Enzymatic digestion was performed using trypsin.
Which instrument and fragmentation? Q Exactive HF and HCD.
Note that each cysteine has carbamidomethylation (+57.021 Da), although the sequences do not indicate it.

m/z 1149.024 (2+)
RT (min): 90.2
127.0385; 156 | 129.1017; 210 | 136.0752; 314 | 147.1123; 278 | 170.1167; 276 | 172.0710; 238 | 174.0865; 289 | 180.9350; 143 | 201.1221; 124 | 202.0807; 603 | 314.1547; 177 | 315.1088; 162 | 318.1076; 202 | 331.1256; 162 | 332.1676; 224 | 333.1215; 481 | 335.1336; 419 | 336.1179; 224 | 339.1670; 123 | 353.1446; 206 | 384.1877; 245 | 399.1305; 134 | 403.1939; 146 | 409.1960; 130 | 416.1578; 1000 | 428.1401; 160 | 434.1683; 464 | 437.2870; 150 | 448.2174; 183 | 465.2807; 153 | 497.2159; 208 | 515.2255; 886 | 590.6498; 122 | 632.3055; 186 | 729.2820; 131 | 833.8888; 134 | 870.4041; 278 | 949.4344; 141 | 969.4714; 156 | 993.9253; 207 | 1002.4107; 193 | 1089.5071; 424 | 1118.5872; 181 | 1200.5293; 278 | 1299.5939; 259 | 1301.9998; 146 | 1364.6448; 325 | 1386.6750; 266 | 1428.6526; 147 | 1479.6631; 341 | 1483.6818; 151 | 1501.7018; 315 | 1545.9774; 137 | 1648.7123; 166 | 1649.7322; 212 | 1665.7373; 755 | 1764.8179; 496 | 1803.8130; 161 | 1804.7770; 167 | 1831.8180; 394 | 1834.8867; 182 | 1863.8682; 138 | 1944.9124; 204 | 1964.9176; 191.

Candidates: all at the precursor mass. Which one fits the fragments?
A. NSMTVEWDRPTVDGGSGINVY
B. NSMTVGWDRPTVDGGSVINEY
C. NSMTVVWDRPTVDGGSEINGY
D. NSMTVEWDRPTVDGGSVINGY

The answer is NSMTVVWDRPTVDGGSEINGY, option C.

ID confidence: high
Fragment assignments: 136.0752 [Imm-Y]; 172.0710 [internal NG]; 174.0865 [a2]; 201.1221 [internal TV]; 202.0807 [b2]; 315.1088 [b3-H2O]; 331.1256 [internal GGSE]; 333.1215 [b3]; 335.1336 [y3-H2O]; 336.1179 [y3-NH3]; 353.1446 [y3]; 416.1578 [b4-H2O]; 434.1683 [b4]; 448.2174 [y4-H2O]; 515.2255 [b5-H2O]; 632.3055 [b6]; 1089.5071 [b9]; 1364.6448 [y13]; 1386.6750 [b12]; 1479.6631 [y14]; 1483.6818 [b13-H2O]; 1501.7018 [b13]; 1648.7123 [y15-NH3]; 1665.7373 [y15]; 1764.8179 [y16]; 1803.8130 [a17]; 1831.8180 [b17]; 1863.8682 [y17]; 1944.9124 [b18]; 1964.9176 [y18]